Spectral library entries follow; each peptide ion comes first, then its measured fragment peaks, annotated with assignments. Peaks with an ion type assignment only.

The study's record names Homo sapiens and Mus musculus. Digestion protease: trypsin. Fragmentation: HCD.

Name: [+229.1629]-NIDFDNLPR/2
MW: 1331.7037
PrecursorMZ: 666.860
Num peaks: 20
120.080 14 immonium F
158.092 17 y1-NH3
175.118 50 y1
230.170 82 whole tag
255.144 64 y2-NH3
272.171 29 y2
316.218 10 a1
344.212 33 b1
429.302 12 a2
457.297 15 b2
482.272 9 y4-NH3
499.298 100 y4
572.323 68 b3
658.342 23 precursor-NH3++
761.392 50 y6
816.404 24 b5-H2O
834.417 62 b5
876.418 13 y7
948.461 49 b6
1061.543 15 b7
Reliability: 99%

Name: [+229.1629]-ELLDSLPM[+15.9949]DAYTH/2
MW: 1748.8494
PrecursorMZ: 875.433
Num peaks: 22
110.071 32 immonium H
136.076 14 immonium Y
156.077 100 y1
230.171 39 whole tag
239.114 26 y2-H2O
257.125 47 y2
331.219 9 a1
359.214 26 b1
360.124 36 internal PM[+15.9949]D
420.190 8 y3
431.162 15 internal PM[+15.9949]DA
472.299 26 b2
491.227 11 y4
585.383 21 b3
700.415 68 b4
769.435 22 b5-H2O
786.345 10 y7-CH4SO
787.445 73 b5
872.534 26 a6
882.522 30 b6-H2O
900.531 79 b6
1195.652 12 b9-CH4SO
Reliability: 95%

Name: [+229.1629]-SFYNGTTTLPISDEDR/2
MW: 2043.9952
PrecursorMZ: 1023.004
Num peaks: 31
175.119 99 y1
230.170 100 whole tag
289.207 29 a1
290.145 47 y2
317.202 74 b1
419.188 86 y3
436.275 42 a2
464.270 63 b2
534.215 12 y4
599.339 26 a3
621.245 20 y5
627.333 39 b3
713.383 15 a4
741.373 39 b4
798.395 21 b5
814.357 21 y7-NH3
831.381 68 y7
899.442 20 b6
944.462 17 y8
1000.489 22 b7
1013.986 14 precursor-H2O++
1014.489 22 precursor-NH3++
1045.510 12 y9
1083.524 25 b8-H2O
1101.534 36 b8
1146.557 14 y10
1196.608 21 b9-H2O
1214.617 27 b9
1304.622 28 y12
1418.668 23 y13
1581.724 20 y14
Reliability: 99%